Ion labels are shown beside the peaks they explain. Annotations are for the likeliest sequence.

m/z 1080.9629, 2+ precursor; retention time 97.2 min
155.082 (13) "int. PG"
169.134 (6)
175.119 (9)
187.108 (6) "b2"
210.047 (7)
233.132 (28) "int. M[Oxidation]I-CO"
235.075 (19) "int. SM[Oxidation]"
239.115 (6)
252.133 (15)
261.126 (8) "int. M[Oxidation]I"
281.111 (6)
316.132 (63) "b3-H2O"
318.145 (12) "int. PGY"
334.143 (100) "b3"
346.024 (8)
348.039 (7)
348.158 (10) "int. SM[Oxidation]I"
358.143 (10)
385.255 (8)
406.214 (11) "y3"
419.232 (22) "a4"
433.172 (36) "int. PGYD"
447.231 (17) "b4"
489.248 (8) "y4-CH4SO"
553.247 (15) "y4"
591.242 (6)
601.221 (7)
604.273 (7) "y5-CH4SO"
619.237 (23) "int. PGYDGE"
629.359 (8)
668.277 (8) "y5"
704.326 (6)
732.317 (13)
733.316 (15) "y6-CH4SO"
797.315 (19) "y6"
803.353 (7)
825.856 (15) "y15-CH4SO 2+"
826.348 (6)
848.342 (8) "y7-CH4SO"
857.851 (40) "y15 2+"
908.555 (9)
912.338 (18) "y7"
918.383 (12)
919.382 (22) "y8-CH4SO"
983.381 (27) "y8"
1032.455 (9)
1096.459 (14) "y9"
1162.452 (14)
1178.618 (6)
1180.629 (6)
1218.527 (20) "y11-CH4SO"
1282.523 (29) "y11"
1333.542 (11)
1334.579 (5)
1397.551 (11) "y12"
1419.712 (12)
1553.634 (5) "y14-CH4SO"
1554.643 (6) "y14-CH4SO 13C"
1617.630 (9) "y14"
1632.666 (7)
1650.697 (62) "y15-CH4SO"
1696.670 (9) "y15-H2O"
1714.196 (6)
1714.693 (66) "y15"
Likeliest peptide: VSM[Oxidation]IPGYDGEIADEDM[Oxidation]C[Carbamidomethyl]VK (99%)
PTMs: oxidation on M3, oxidation on M16 and carbamidomethylation on C17; Elemental formula: C89H141N21O35S3; Precursor mass error: +2.4 ppm; Bonds covered: 13 of 18; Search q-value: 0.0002; From protein: Propionyl-CoA carboxylase alpha chain, mitochondrial (pcca-1, Q19842); Neutral mass: 2159.911 Da

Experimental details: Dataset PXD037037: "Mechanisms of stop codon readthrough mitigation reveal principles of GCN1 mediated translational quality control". The study's record names Caenorhabditis elegans and Homo sapiens. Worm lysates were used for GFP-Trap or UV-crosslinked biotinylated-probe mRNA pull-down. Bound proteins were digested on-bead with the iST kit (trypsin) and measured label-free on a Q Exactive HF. Peptides were generated by digestion with trypsin. Run on Q Exactive HF, fragmented with HCD.